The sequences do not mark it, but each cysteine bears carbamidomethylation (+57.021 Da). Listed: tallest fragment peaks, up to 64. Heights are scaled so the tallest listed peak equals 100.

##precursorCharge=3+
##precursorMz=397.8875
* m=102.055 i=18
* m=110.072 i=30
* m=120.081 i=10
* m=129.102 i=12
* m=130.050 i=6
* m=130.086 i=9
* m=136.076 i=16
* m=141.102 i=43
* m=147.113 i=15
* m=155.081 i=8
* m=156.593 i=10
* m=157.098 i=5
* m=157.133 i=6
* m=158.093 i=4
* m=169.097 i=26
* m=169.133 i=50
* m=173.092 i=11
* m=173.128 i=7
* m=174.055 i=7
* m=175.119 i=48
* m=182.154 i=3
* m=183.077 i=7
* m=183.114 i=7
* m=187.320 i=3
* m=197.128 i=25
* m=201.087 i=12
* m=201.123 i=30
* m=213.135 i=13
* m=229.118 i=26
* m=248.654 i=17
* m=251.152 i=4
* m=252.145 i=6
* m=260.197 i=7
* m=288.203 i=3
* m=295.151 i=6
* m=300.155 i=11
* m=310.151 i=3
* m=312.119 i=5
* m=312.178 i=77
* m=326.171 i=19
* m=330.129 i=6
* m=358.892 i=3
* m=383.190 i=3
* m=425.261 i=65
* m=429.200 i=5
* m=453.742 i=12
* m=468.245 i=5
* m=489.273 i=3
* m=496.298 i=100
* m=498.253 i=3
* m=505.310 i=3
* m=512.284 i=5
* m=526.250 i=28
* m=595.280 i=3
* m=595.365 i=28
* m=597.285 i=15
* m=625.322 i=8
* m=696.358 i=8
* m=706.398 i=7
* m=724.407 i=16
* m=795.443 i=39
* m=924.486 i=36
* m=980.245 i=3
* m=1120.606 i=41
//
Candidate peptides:
- APVEAEVAIHR, probability 99%
Elemental formula: C52H86N16O16 | Theoretical neutral mass: 1190.6408 Da | Precursor error: -0.1 ppm | Bond coverage: 10 of 10 | From protein: Small ribosomal subunit protein uS10 (rps20, Q6P6E7) | Observed mass: 1190.641 Da | Order not fixed by the main ion series: none
Assignments:
| m/z | ion |
|---|---|
| 496.298 | y4 |
| 312.178 | y2 |
| 425.261 | y3 |
| 169.133 | internal PV-CO |
| 175.119 | y1 |
| 141.102 | a2 |
| 1120.606 | y10 |
| 795.443 | y7 |
| 924.486 | y8 |
| 110.072 | immonium H |
| 201.123 | internal VE-CO |
| 526.250 | internal PVEAE |
| 595.365 | y5 |
| 169.097 | b2 |
| 229.118 | internal VE |
| 197.128 | internal PV |
| 326.171 | internal PVE |
| 102.055 | immonium E |
| 248.654 | y4²⁺ |
| 724.407 | y6 |
| 597.285 | b6 |
| 213.135 | y3²⁺ |
| 201.087 | internal EA |
| 453.742 | y8-H2O²⁺ |
| 300.155 | internal VEA |
| 173.092 | internal EA-CO |
| 156.593 | y2²⁺ |
| 625.322 | internal PVEAEV |
| 696.358 | b7 |
| 706.398 | y6-H2O |
| 183.077 | internal EA-H2O |
| 295.151 | y2-NH3 |
| 330.129 | internal EAE |
| 512.284 | y9²⁺ |
| 468.245 | b5 |
| 312.119 | internal EAE-H2O |
| 429.200 | internal VEAE |
| 251.152 | internal IH |
| 158.093 | y1-NH3 |

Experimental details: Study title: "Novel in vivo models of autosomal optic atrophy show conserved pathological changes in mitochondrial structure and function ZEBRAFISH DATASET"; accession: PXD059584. The material is from Danio rerio. Cleaved with trypsin. Acquired on Q Exactive. Charge deconvolution was applied to those fragments whose charge was readable.